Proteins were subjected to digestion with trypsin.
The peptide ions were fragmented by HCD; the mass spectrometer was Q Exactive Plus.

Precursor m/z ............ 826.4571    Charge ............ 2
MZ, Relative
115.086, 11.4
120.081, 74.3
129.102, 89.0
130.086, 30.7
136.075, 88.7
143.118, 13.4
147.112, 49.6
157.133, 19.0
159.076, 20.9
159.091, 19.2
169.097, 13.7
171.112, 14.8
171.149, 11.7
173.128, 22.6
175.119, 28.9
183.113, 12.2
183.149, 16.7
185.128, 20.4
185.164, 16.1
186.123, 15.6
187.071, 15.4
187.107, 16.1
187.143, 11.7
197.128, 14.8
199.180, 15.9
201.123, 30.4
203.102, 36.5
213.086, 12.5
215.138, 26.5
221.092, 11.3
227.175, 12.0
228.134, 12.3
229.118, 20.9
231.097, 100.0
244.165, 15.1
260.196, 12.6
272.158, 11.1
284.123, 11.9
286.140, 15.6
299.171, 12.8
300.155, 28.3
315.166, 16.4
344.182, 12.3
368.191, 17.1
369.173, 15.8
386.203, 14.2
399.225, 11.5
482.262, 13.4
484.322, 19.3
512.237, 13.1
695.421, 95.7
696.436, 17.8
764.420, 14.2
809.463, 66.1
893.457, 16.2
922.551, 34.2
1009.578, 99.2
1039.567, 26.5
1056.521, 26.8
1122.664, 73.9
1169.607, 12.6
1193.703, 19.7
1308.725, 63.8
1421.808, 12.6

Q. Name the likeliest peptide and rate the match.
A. TEIDALSLNPNPLVR
Chance of being right: 0.99

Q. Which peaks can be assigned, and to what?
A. 231.097 = b2 | 1009.578 = y9 | 695.421 = y6 | 1122.664 = y10 | 809.463 = y7 | 1308.725 = y12 | 203.102 = a2 | 922.551 = y8 | 175.119 = y1 | 300.155 = internal-IDA | 1193.703 = y11 | 484.322 = y4 | 315.166 = internal-SLN | 512.237 = b5-H2O | 1421.808 = y13 | 213.086 = b2-H2O | 344.182 = b3 | 272.158 = internal-ALS

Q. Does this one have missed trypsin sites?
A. None present.

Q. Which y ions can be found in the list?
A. y1, y4, y6, y7, y8, y9, y10, y11, y12 and y13.

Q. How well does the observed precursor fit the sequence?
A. From the calculated m/z, 826.4543, an error of +3.4 ppm follows.

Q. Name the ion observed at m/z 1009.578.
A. m/z 1009.578: y9, the last 9 residues (SLNPNPLVR), charge 1+.